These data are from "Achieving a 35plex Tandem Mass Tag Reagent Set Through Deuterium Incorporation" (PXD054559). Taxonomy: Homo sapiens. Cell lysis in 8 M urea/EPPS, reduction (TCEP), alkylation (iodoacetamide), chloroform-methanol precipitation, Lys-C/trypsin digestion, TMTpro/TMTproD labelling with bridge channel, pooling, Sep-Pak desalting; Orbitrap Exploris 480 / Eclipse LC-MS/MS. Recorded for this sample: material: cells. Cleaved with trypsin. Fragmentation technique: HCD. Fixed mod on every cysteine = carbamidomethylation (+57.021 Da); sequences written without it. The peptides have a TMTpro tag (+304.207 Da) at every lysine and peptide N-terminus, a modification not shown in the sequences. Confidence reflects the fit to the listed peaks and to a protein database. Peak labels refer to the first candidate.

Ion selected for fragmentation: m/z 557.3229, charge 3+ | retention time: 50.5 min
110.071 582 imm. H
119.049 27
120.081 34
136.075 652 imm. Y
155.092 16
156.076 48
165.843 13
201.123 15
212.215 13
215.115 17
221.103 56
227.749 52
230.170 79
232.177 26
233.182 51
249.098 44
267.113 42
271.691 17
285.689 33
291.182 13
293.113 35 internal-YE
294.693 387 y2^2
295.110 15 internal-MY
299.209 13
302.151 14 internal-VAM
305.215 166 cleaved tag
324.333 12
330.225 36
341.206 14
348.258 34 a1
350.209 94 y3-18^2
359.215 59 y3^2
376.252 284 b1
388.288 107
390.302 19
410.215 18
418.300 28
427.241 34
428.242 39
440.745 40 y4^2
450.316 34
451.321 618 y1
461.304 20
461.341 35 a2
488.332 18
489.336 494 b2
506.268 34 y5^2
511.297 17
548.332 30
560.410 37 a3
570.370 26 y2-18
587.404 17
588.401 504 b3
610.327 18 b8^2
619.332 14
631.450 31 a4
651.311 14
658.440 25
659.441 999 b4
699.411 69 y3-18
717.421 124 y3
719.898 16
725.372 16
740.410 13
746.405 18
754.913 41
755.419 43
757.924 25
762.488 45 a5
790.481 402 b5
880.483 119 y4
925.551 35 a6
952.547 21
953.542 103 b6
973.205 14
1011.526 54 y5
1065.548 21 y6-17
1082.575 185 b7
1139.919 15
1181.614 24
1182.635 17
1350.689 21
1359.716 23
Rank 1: ALVAMYEHK (prob. 0.99)
PTMs: only the fixed ones
Formula: C64[13C]14H126N14[15N]4O19S
Monoisotopic mass: 1668.9518 Da
Intensity explained: 82%
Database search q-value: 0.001
Protein: Glucose-6-phosphate isomerase (GPI, P06744)
Location: 489-497
Measured neutral mass: 1668.947 Da
Termini: one end was not made by the enzyme